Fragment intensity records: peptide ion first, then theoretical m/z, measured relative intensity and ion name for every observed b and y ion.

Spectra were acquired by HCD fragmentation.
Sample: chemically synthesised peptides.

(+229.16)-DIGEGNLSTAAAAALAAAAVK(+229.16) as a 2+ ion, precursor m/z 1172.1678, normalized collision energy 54
345.1971	100	b1
376.2757	12	y1
458.2812	20	b2
475.3441	3	y2
515.3027	19	b3
546.3813	2	y3
644.3453	25	b4
701.3668	17	b5
815.4097	48	b6
928.4937	8	b7
1015.5258	4	b8
1116.5735	1	b9

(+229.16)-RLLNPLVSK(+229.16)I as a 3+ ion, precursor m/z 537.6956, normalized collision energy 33
132.1019	1	y1
193.6393	2	b1^2+
250.1813	1	b2^2+
306.7234	3	b3^2+
338.2338	1	y4^2+
363.7448	23	b4^2+
412.2712	42	b5^2+
443.3022	8	y6^2+
468.8132	100	b6^2+
489.3598	12	y2
518.3475	55	b7^2+
561.8635	12	b8^2+
576.3918	70	y3
612.4395	1	b3
675.4603	62	y4
726.4824	11	b4
788.5443	5	y5
885.5970	9	y6
936.6192	4	b6
1035.6876	3	b7

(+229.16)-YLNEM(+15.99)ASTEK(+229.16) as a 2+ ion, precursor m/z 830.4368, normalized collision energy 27
376.2757	90	y1
393.2336	100	b1
505.3183	35	y2
506.3176	84	b2
606.3660	28	y3
620.3605	41	b3
634.3237	4	y9^2+
693.3980	50	y4
749.4031	70	b4
764.4351	41	y5
896.4385	19	b5
911.4705	27	y6
967.4756	20	b6
1040.5132	22	y7
1054.5077	15	b7
1154.5560	45	y8
1155.5553	22	b8
1267.6401	37	y9
1284.5979	29	b9

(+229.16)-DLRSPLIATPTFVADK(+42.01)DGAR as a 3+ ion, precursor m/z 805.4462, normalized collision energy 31
175.1190	10	y1
303.1775	67	y3
307.6948	7	b3^2+
345.1971	22	b1
351.2108	9	b4^2+
418.2045	8	y4
456.2792	20	b6^2+
512.8213	43	b7^2+
548.3398	50	b8^2+
588.3100	50	y5
598.8636	100	b9^2+
609.8093	29	y11^2+
660.3331	6	y12^2+
697.9139	31	b11^2+
701.4144	9	b4
703.3369	16	y6
771.4481	25	b12^2+
774.3741	60	y7
820.9823	23	b13^2+
856.5009	10	b14^2+
873.4424	31	y8
911.5512	6	b6
914.0143	35	b15^2+
1020.5109	31	y9
1024.6353	8	b7
1035.5708	17	y19^2+
1056.5806	24	b17^2+
1085.0913	7	b18^2+
1095.6724	15	b8
1121.5586	21	y10
1196.7201	24	b9
1218.6113	68	y11
1319.6591	10	y12
1390.6962	7	y13

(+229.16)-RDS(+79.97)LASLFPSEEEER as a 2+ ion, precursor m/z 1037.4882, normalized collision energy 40
175.1190	100	y1
304.1616	57	y2
386.2713	31	b1
433.2041	23	y3
501.2982	31	b2
562.2467	18	y4
875.3741	28	y7
1135.5266	6	y9
1222.5586	13	y10
1293.5957	10	y11

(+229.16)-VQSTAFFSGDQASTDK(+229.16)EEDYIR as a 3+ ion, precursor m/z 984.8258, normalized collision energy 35
175.1190	75	y1
288.2030	8	y2
329.2386	71	b1
451.2664	100	y3
457.2972	46	b2
544.3292	20	b3
566.2933	21	y4
591.3218	55	y7^2+
645.3769	38	b4
695.3359	16	y5
716.4140	80	b5
742.8751	4	y10^2+
824.3785	11	y6
842.4230	30	y12^2+
863.4824	56	b6
971.9632	5	y15^2+
1010.5508	29	b7
1045.4974	5	y16^2+
1097.5829	11	b8
1119.0316	4	y17^2+
1129.5707	6	b17^2+
1181.6364	24	y7
1248.5901	5	y20^2+
1251.6055	10	b19^2+
1269.6312	32	b10
1296.6633	6	y8
1312.6194	5	y21^2+
1389.6792	10	b21^2+
1397.6898	16	b11
1484.7430	12	y10
1555.7590	7	b13

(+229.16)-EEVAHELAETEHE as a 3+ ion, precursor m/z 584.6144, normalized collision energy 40
148.0604	4	y1
285.1194	40	y2
359.2128	10	b1
398.2136	41	b5^2+
414.1619	4	y3
462.7349	56	b6^2+
488.2554	48	b2
515.2096	5	y4
519.2769	18	b7^2+
554.7955	9	b8^2+
587.3238	55	b3
619.3167	3	b9^2+
644.2522	3	y5
658.3609	100	b4
715.2893	4	y6
734.3619	1	b11^2+
795.4199	6	b5
828.3734	4	y7
924.4624	3	b6
957.4160	1	y8

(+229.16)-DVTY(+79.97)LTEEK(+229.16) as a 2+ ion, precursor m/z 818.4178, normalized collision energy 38
345.1971	100	b1
376.2757	76	y1
444.2656	42	b2
505.3183	38	y2
545.3132	28	b3
634.3609	20	y3
735.4086	24	y4
788.3429	21	b4
848.4927	14	y5
901.4269	11	b5
1002.4747	5	b6
1091.5223	6	y6
1131.5172	9	b7
1192.5699	12	y7
1260.5598	9	b8
1291.6384	8	y8

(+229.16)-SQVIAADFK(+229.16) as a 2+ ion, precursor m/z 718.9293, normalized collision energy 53
317.2022	82	b1
376.2757	15	y1
445.2608	100	b2
523.3442	15	y2
544.3292	31	b3
638.3711	2	y3
657.4133	9	b4
709.4082	1	y4
728.4504	3	b5

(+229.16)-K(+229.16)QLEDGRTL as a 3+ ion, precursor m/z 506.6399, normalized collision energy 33
233.1496	5	y2
294.2177	10	b1^2+
358.2470	10	b2^2+
414.7890	10	b3^2+
446.2722	48	y4
479.3103	14	b4^2+
536.8238	100	b5^2+
561.2991	5	y5
565.3345	10	b6^2+
690.3417	5	y6

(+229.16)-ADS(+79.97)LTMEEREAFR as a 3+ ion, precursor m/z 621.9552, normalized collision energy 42
175.1190	100	y1
301.2073	17	b1
322.1874	15	y2
339.6877	27	y5^2+
393.2245	44	y3
404.2090	47	y6^2+
416.2343	43	b2
468.7303	4	y7^2+
522.2671	22	y4
534.2505	6	y8^2+
584.7744	7	y9^2+
641.3165	8	y10^2+
678.3682	3	y5
807.4108	4	y6